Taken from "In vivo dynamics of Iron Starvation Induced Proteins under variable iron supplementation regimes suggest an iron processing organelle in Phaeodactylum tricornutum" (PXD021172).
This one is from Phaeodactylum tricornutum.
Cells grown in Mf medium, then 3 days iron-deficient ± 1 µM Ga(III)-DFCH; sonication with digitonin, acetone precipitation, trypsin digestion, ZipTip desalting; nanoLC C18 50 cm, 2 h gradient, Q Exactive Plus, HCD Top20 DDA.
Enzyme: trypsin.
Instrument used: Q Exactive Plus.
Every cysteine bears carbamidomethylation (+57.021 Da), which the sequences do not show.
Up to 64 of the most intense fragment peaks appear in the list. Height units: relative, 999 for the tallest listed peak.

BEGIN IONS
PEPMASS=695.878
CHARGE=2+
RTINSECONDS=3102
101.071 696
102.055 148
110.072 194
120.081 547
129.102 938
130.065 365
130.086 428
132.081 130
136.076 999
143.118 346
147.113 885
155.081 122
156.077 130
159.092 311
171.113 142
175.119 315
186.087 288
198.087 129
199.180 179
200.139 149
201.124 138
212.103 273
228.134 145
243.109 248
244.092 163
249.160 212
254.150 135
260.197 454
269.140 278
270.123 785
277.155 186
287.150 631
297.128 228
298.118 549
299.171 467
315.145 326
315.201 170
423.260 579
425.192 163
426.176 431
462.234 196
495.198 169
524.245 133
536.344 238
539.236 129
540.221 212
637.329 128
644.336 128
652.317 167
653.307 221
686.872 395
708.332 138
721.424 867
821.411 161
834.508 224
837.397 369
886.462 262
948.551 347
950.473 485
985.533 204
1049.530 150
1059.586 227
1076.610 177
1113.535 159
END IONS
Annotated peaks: 147.11 is y1 +K, 260.20 is y2 +I, 423.26 is y3 +Y, 536.34 is y4 +I, 721.42 is y6 +GQ, 834.51 is y7 +I, 948.55 is y8 +N, 1076.61 is y9 +Q, 315.15 is b2 +QW, 129.10 is y1-H2O, 130.09 is y1-NH3, 1059.59 is y9-NH3, 298.12 is b2-NH3, 425.19 is b3-H2O, 426.18 is b3-NH3, 539.24 is b4-H2O, 540.22 is b4-NH3, 652.32 is b5-H2O, 653.31 is b5-NH3, 837.40 is b7-H2O, 101.07 is a1, 287.15 is a2, 686.87 is p-H2O(2+), 143.12 is IG-CO internal, 171.11 is IG internal, 186.09 is GQ internal, 200.14 is NI-CO internal, 228.13 is NI internal, 243.11 is QN internal, 249.16 is IY-CO internal, 277.16 is IY internal, 299.17 is IGQ internal, 462.23 is GQIY internal, 136.08 is immonium Y, 159.09 is immonium W
Best match: QWQNIGQIYIK
Estimated probability: 99%
Modifications: none; Molecular formula: C65H99N17O17; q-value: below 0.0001